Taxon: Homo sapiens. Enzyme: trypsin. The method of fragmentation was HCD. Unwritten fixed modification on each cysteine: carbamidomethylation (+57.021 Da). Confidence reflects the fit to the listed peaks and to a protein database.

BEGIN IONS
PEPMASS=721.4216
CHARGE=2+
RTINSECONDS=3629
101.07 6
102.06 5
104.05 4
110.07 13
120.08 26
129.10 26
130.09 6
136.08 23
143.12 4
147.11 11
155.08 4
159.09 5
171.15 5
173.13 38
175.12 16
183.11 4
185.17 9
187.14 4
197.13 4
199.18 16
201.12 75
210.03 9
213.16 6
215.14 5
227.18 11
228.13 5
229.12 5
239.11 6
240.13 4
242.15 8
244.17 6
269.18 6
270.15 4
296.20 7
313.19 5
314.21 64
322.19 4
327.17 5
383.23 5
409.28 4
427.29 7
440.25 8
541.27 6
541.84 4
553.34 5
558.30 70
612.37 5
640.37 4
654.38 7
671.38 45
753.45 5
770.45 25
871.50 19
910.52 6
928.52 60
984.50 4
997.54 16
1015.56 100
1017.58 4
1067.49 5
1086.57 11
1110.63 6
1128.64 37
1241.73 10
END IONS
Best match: SILLSGTVLPSAQR
Confidence: 50%
Close rivals: SIILSGTVLPSAQR (prob. 50%)
Mass alone cannot separate the I and L versions.
Observed mass: 1440.829 Da
Assigned peaks for the first candidate: imm. Q = 101.07; a2+ = 173.13; y1+ = 175.12; b2-H2O+ = 183.11; internal VL-CO = 185.17; internal IL-CO = 199.18; b2+ = 201.12; internal VL = 213.16; internal IL = 227.18; b3-H2O+ = 296.20; b3+ = 314.21; b4-H2O+ = 409.28; b4+ = 427.29; y5-NH3+ = 541.27; b6-H2O+ = 553.34; y5+ = 558.30; y12-H2O++ = 612.37; b7-H2O+ = 654.38; y6+ = 671.38; b8-H2O+ = 753.45; y7+ = 770.45; y8+ = 871.50; y9-H2O+ = 910.52; y9+ = 928.52; y10-H2O+ = 997.54; y10+ = 1015.56; y11-H2O+ = 1110.63; y11+ = 1128.64; y12+ = 1241.73